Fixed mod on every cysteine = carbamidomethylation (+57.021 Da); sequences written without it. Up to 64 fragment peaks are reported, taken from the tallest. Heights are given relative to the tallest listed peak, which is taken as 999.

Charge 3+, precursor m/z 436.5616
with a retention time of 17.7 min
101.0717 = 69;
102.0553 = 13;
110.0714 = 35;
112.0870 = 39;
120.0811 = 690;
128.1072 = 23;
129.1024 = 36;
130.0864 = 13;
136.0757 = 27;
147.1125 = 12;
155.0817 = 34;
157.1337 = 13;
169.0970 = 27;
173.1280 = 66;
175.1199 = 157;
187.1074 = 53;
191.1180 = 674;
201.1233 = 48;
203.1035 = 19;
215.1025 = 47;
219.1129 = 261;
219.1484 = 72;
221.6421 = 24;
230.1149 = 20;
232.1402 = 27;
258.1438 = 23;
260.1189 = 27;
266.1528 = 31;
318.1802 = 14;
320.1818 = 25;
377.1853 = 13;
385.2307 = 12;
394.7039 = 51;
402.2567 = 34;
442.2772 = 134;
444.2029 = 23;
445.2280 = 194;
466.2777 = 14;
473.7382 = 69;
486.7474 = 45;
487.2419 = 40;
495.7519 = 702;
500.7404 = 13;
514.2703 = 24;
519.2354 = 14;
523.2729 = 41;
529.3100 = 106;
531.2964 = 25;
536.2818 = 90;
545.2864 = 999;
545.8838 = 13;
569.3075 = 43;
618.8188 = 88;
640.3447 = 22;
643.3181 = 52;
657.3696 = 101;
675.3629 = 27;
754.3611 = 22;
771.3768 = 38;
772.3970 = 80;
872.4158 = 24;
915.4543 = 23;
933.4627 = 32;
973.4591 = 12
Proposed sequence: AFVTTQEEARR (99%)
Mods: none
Formula: C55H90N18O19
Mass error: +0.0 ppm
Intensity explained: 77%
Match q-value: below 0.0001
Protein's organism: Frankia alni
Observed mass: 1306.663 Da
Order not fixed by the main ion series: Q6-E7, A9-R10
Fragment annotation: 175.1199 y1, 402.2567 y3, 531.2964 y4, 266.1528 y4^2, 394.7039 y6^2, 445.2280 y7^2, 495.7519 y8^2, 545.2864 y9^2, 618.8188 y10^2, 219.1129 b2, 318.1802 b3, 385.2307 y3-NH3, 514.2703 y4-NH3, 643.3181 y5-NH3, 771.3768 y6-NH3, 872.4158 y7-NH3, 486.7474 y8-H2O^2, 487.2419 y8-NH3^2, 536.2818 y9-H2O^2, 191.1180 a2, 173.1280 internal VT-CO, 201.1233 internal VT, 203.1035 internal TT, 230.1149 internal TQ, 101.0717 Q immonium, 102.0553 E immonium, 112.0870 R-NH3 immonium, 120.0811 F immonium

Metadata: Sample from Frankia alni ACN14a. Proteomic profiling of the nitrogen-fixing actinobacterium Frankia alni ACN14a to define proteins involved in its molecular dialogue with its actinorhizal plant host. Sample details: strain: ACN14a. Proteolysis: trypsin. Note that the instrument was Q Exactive.